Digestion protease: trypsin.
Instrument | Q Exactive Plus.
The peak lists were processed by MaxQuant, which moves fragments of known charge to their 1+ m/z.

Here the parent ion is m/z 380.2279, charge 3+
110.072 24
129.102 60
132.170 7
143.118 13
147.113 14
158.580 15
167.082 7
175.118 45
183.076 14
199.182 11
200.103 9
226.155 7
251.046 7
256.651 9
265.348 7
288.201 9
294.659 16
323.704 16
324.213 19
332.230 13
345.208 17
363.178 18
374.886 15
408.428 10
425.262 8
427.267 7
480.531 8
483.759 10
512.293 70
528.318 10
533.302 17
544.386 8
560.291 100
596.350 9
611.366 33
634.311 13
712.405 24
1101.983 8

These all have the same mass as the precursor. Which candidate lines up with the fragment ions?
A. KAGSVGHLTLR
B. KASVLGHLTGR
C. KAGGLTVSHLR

C fits best.

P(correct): 0.99
What each peak is:
110.072 immonium H
175.118 y1
256.651 y4^2
288.201 y2
425.262 y3
427.267 b5
512.293 y4
528.318 b6
611.366 y5
712.405 y6